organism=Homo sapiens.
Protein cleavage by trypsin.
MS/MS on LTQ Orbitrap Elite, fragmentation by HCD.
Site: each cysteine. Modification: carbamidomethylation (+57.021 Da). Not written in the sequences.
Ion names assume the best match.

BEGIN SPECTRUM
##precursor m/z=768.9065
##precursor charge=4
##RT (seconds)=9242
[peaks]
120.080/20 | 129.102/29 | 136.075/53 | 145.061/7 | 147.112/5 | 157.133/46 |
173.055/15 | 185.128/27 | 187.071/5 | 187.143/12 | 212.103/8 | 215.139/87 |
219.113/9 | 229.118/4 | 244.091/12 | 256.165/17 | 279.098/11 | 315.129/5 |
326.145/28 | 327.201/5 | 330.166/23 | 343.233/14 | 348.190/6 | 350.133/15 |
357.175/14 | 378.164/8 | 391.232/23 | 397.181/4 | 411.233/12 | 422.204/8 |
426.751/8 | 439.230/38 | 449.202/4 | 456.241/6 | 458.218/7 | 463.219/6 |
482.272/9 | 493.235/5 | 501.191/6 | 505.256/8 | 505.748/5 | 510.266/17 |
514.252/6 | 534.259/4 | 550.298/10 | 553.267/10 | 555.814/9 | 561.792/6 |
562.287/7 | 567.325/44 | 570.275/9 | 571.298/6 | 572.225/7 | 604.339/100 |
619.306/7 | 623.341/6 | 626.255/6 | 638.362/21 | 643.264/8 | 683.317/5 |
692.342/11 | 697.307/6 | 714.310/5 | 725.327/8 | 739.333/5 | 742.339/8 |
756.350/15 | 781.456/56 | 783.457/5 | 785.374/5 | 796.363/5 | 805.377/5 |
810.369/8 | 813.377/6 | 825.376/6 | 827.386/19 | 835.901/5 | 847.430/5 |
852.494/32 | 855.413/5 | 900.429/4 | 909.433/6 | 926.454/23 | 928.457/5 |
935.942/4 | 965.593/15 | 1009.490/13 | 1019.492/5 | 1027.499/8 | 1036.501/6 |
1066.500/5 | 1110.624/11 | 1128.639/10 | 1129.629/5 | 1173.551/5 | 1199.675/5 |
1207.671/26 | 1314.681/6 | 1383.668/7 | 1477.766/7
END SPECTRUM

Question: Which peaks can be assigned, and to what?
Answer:
215.139 y2
343.233 y3
781.456 y7
391.232 y7(2+)
852.494 y8
426.751 y8(2+)
1128.639 y10
1199.675 y11
1477.766 y13
185.128 b2
256.165 b3
327.201 b4
756.350 b8
827.386 b9
926.454 b10
1027.499 b11
1383.668 b15
909.433 b10-NH3
1009.490 b11-H2O
157.133 a2
244.091 DAG internal
315.129 ANE internal
326.145 PNN internal
330.166 TLD internal
348.190 AYL internal
350.133 YDA internal
357.175 ADAV internal
378.164 VYD internal
397.181 APNN internal
439.230 PNNL internal
449.202 VYDA internal
463.219 DAYL internal
567.325 PNNLK internal
136.075 imm(Y)

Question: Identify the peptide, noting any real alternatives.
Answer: AIAANEADAVTLDAGLVYDAYLAPNNLKPV
Est. probability: 99%

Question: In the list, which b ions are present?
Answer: b2, b3, b4, b8, b9, b10, b11 and b15.

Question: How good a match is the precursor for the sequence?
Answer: m/z (calc) = 768.9027; error = +5.0 ppm.